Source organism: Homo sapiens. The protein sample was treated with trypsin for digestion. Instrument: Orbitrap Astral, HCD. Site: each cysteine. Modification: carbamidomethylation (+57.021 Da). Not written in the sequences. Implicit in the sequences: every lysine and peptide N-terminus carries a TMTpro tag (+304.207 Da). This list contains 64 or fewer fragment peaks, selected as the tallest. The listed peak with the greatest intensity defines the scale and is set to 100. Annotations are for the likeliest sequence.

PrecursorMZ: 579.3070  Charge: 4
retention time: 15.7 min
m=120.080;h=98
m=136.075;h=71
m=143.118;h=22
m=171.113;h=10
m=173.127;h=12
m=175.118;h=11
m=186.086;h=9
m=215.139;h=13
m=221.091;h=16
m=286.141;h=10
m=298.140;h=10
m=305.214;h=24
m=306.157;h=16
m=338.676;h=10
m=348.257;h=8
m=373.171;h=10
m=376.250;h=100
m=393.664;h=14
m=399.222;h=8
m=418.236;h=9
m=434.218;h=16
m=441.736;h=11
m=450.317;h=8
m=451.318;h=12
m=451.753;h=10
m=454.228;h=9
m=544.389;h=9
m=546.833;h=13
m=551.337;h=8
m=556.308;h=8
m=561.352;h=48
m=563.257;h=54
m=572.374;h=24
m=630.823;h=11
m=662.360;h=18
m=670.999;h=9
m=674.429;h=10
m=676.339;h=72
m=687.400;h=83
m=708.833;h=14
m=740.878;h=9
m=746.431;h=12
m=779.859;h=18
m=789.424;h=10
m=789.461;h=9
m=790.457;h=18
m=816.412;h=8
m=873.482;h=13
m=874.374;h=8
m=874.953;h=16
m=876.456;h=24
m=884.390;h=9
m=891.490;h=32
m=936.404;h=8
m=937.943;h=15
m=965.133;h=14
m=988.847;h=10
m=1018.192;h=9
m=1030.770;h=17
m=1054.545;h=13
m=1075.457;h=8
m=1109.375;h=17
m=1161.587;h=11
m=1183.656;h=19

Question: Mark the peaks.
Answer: immonium F (120.080) | immonium Y (136.075) | int(GI-CO) (143.118) | int(GI) (171.113) | y1 (175.118) | int(GY) (221.091) | intact tag (305.214) | y2 (306.157) | y5 2+ (338.676) | a1 (348.257) | int(GIDS) (373.171) | b1 (376.250) | y3 (434.218) | y4 (563.257) | b3 (572.374) | y11 2+ (630.823) | y5 (676.339) | b4 (687.400) | y13 2+ (740.878) | y6 (789.424) | b6-H2O (873.482) | y7 (876.456) | b6 (891.490) | b7 (1054.545) | y10 (1161.587)

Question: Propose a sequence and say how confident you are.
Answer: APVDFGYVGIDSILEQMR
Match probability: 0.99

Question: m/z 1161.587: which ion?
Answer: The peak at m/z 1161.587 is the ion y10, which here means the last 10 residues (GIDSILEQMR), charge 1+.

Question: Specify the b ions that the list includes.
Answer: b1, b3, b4, b6 and b7.

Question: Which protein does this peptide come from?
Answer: Septin-9 (SEPTIN9, Q9UHD8), residues 272 to 289.

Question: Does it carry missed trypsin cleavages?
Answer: No missed cleavages.